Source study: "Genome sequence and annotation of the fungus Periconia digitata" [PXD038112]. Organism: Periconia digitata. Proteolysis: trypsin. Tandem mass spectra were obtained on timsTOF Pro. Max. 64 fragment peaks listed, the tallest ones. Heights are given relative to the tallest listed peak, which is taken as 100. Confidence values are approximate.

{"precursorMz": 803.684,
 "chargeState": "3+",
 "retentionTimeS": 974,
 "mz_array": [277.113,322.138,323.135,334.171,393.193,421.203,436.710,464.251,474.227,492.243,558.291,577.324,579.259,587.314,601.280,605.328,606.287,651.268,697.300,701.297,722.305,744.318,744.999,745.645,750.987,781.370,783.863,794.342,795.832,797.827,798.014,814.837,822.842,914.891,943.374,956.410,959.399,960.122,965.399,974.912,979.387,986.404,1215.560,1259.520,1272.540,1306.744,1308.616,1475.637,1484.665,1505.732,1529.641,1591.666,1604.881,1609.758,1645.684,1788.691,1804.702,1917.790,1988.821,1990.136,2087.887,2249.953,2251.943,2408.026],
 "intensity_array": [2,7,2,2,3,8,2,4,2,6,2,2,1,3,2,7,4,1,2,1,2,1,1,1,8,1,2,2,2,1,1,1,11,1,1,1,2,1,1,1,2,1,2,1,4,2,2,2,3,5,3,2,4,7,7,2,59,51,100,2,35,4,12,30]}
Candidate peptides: {"SAYVALC[+57.0215]DQEDSQAQHADASSR": "strong, 90%"}
Modifications: carbamidomethylation on C7
Theoretical neutral mass: 2408.0299 Da
Share of listed intensity explained: 70%
Backbone bonds with an ion: 11 of 21
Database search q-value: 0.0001
Source protein: Peptide hydrolase (PDIGIT_LOCUS4052, A0A9W4U9T4)
Position in protein: 549-570
Organism: Periconia digitata
Neutral mass: 2408.030 Da
Order taken from the database: S1-A2, S12-H16, A17-R22
Peak labels:
m/z 606.29: y6
m/z 579.26: y11++
m/z 1272.54: y12 +D
m/z 701.30: y13++ +E
m/z 1529.64: y14 +Q
m/z 822.84: y15++ +D
m/z 1804.70: y16 +C[+57.0215]
m/z 1917.79: y17 +L
m/z 959.40: y17++
m/z 1988.82: y18 +A
m/z 2087.89: y19 +V
m/z 750.99: y20+++ +Y
m/z 322.14: b3 +SAY
m/z 421.20: b4 +V
m/z 492.24: b5 +A
m/z 605.33: b6 +L
m/z 474.23: b5-H2O
m/z 587.31: b6-H2O
m/z 986.40: b18-H2O++
m/z 798.01: precursor-NH3+++
m/z 334.17: int. AYV